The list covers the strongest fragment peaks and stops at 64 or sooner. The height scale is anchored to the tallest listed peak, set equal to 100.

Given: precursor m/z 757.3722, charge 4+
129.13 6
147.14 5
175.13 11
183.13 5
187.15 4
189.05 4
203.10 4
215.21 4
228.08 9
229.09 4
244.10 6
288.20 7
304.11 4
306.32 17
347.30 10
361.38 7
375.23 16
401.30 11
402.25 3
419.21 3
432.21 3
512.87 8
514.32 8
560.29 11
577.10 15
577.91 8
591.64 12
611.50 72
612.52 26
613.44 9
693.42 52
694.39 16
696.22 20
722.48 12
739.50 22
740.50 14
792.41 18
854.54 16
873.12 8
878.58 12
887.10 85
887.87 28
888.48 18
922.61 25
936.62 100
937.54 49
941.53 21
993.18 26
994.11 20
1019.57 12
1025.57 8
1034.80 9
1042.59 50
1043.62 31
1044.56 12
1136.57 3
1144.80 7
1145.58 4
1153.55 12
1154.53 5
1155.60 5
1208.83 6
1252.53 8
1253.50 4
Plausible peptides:
- CLDGQPM(ox)KCNLHMNGNVITSDQPILLR - 45%
- CLDGQPMKCNLHM(ox)NGNVITSDQPILLR - 40%
Too few site-determining ions to place the modification firmly.
Neutral mass: 3025.460 Da
Peak assignments (first sequence):
mz,ion
175.13,y1
189.05,a2
288.20,y2
304.11,a3
306.32,y5^2+
401.30,y3
402.25,y3 iso1
514.32,y4
591.64,b16^3+
611.50,y5
612.52,y5 iso1
696.22,b19^3+
722.48,y6-NH3
739.50,y6
792.41,b14-H2O^2+
854.54,y7
887.10,b16^2+
936.62,b17^2+
941.53,y8
993.18,b18^2+
1025.57,y9-NH3
1042.59,y9
1144.80,b21^2+
1208.83,b22^2+

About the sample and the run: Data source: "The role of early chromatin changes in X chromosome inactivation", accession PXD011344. The sample was taken from Mus musculus. Experimental condition: strain: TX1072 female embryonic stem cell line or derived clone; material: embryonic stem cell nuclear extract; extract: anti-FLAG immunoprecipitation, on-bead digest. The peptides come from proteins digested with trypsin. Measured on Orbitrap Fusion (HCD). Fragments were measured at unit resolution, so match them within 0.5 m/z.